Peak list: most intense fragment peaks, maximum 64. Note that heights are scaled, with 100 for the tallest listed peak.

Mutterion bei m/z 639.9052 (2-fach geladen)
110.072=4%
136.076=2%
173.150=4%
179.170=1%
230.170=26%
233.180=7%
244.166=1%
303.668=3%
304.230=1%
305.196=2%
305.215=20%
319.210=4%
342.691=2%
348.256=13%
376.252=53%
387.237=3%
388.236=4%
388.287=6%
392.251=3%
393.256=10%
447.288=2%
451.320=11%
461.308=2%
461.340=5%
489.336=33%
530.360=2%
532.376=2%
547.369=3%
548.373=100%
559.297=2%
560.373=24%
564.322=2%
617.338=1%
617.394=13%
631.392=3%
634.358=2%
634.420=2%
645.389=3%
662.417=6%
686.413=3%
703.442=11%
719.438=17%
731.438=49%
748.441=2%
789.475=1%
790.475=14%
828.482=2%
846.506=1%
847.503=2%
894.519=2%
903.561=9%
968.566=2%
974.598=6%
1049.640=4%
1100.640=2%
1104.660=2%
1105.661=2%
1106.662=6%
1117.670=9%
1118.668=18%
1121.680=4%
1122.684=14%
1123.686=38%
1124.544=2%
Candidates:
1) [+304.2071]-ALAGNPK[+304.2071]: 0.99
Formula: C45[13C]14H101N11[15N]4O15; Precursor mass error: +0.5 ppm; Explained intensity: 64%; Cleavages seen: 6 of 6; Residues whose order the peaks leave open: none
Ion assignments: {"y2": 548.373, "b1": 376.252, "b5": 731.438, "b2": 489.336, "b3": 560.373, "cleaved tag": 305.215, "y4": 719.438, "y5": 790.475, "a1": 348.256, "b4": 617.394, "y1": 451.320, "a5": 703.442, "y6": 903.561, "y3": 662.417, "a2": 461.340, "p-NH3 2+": 631.392, "y3-NH3": 645.389, "a3": 532.376, "y2-H2O": 530.360}

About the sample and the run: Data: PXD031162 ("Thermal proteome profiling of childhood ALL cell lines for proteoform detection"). Species: Homo sapiens. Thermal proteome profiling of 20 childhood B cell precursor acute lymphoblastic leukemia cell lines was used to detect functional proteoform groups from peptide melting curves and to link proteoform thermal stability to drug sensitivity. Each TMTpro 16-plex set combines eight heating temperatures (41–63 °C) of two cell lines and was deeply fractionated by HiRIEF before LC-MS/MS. The protease here was trypsin. Instrument and fragmentation method: Q Exactive HF, HCD.